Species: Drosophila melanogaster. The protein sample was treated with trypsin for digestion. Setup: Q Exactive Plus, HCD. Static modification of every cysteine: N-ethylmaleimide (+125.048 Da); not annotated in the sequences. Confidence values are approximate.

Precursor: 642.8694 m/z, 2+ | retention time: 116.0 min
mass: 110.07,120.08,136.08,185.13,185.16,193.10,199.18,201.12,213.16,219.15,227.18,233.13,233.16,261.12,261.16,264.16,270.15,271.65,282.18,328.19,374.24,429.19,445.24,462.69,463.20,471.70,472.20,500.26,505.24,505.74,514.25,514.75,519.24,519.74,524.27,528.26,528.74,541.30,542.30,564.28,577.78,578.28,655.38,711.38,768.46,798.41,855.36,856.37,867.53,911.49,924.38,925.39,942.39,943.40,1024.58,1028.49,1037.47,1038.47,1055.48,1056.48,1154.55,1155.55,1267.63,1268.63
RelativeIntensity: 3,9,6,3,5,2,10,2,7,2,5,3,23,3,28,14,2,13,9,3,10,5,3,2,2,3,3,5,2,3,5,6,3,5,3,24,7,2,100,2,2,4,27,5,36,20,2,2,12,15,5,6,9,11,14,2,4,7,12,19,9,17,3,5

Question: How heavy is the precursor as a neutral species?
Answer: In daltons, 1283.724, from (m/z − 1.00728) × 2.

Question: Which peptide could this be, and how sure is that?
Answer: LFLLSAQELDK(+8.01)
Estimated confidence: firm
Could also be: none in contention

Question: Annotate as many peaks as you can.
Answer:
ion	m/z
imm F	120.08
a2	233.16
b2	261.16
y2	270.15
b3	374.24
y6	711.38
y7	798.41
y8	911.49
y9	1024.58

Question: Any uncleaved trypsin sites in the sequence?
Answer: Zero.

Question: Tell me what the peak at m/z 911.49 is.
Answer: At m/z 911.49 the ion is y8, which denotes the last 8 residues (LSAQELDK), charge 1+.